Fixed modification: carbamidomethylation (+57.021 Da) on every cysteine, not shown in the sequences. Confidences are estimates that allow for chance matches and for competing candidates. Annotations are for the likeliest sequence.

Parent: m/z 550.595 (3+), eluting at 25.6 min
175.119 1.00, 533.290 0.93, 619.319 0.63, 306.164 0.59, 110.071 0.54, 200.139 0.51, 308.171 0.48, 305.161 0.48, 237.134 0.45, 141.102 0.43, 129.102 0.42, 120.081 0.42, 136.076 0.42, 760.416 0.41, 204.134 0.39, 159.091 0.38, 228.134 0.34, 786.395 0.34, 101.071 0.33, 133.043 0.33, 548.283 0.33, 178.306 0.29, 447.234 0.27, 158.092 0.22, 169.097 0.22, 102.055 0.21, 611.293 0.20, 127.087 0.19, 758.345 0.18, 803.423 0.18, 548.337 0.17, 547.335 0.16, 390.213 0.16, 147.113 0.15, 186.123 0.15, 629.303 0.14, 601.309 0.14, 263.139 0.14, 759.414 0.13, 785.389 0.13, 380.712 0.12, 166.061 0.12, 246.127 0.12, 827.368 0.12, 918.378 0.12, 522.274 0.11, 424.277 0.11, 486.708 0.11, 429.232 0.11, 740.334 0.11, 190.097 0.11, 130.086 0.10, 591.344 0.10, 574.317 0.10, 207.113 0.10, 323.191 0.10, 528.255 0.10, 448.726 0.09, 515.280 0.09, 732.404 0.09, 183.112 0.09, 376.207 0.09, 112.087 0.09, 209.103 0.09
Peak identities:
147.113,y1
204.134,y2
390.213,y3
447.234,y4
548.283,y5
619.319,y6
732.404,y7
237.134,b2
308.171,b3
528.255,b5
629.303,b6
758.345,b7
918.378,b8
129.102,y1-H2O
130.086,y1-NH3
186.123,y2-H2O
601.309,y6-H2O
611.293,b6-H2O
740.334,b7-H2O
102.055,immonium E
110.071,immonium H
133.043,immonium C(cam)
136.076,immonium Y
159.091,immonium W
Shortlist: {"VHAYGTECIATGWGK": "99%"}
Modified residues: only the fixed ones
Calculated mass: 1648.7668 Da
Explained intensity: 40%
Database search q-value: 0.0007
Source protein: Peptidase S1 domain-containing protein (O3P69_016457, A0AAW0TGC7)
Location: 622-636
Protein's organism: Scylla paramamosain
Observed mass: 1648.763 Da
Residues the ladder does not order: V1-H2, Y4-G5

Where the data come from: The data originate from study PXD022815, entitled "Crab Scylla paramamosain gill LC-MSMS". Material from Scylla paramamosain was analysed. The digest was prepared with trypsin. Run on Orbitrap Fusion Lumos, fragmented with HCD.